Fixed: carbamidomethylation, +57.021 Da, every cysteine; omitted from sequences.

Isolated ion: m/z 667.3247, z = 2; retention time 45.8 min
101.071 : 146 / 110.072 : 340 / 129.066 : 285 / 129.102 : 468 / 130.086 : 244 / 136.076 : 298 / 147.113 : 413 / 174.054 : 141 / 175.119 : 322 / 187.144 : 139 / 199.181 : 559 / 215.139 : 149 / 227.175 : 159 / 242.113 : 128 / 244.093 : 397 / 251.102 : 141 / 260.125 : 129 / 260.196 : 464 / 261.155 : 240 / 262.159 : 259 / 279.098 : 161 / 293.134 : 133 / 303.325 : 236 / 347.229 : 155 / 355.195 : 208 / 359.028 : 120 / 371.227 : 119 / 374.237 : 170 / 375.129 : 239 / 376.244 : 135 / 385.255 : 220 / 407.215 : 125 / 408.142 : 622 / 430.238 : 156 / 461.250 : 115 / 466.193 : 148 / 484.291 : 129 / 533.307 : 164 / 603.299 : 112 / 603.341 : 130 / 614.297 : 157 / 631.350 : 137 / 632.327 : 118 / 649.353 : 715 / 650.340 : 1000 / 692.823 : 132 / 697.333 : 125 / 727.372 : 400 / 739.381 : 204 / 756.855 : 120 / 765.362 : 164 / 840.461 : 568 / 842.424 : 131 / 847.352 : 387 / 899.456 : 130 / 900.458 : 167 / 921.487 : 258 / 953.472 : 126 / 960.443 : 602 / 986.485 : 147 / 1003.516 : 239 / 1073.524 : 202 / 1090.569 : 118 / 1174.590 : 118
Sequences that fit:
#1 AGDSYIENHSLK: 99%
Chemical formula: C57H88N16O21; Theoretical neutral mass: 1332.6310 Da; Error: +2.9 ppm; Explained intensity: 33%; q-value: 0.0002; Precursor neutral mass: 1332.635 Da
Peak assignments:
101.071 : 146 "a2" / 110.072 : 340 "H immonium" / 129.066 : 285 "b2" / 129.102 : 468 "y1-H2O" / 130.086 : 244 "y1-NH3" / 136.076 : 298 "Y immonium" / 147.113 : 413 "y1" / 174.054 : 141 "?" / 175.119 : 322 "?" / 187.144 : 139 "?" / 199.181 : 559 "?" / 215.139 : 149 "?" / 227.175 : 159 "?" / 242.113 : 128 "?" / 244.093 : 397 "b3" / 251.102 : 141 "?" / 260.125 : 129 "?" / 260.196 : 464 "y2" / 261.155 : 240 "?" / 262.159 : 259 "?" / 279.098 : 161 "?" / 293.134 : 133 "?" / 303.325 : 236 "?" / 347.229 : 155 "y3" / 355.195 : 208 "?" / 359.028 : 120 "?" / 371.227 : 119 "?" / 374.237 : 170 "?" / 375.129 : 239 "?" / 376.244 : 135 "?" / 385.255 : 220 "?" / 407.215 : 125 "?" / 408.142 : 622 "?" / 430.238 : 156 "?" / 461.250 : 115 "?" / 466.193 : 148 "?" / 484.291 : 129 "y4" / 533.307 : 164 "?" / 603.299 : 112 "y10 2+" / 603.341 : 130 "?" / 614.297 : 157 "?" / 631.350 : 137 "?" / 632.327 : 118 "?" / 649.353 : 715 "?" / 650.340 : 1000 "?" / 692.823 : 132 "?" / 697.333 : 125 "?" / 727.372 : 400 "y6" / 739.381 : 204 "?" / 756.855 : 120 "?" / 765.362 : 164 "?" / 840.461 : 568 "y7" / 842.424 : 131 "?" / 847.352 : 387 "?" / 899.456 : 130 "?" / 900.458 : 167 "?" / 921.487 : 258 "?" / 953.472 : 126 "?" / 960.443 : 602 "?" / 986.485 : 147 "y8-NH3" / 1003.516 : 239 "y8" / 1073.524 : 202 "y9-NH3" / 1090.569 : 118 "y9" / 1174.590 : 118 "?"

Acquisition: The enzyme used for digestion was trypsin. Spectra were acquired by HCD fragmentation.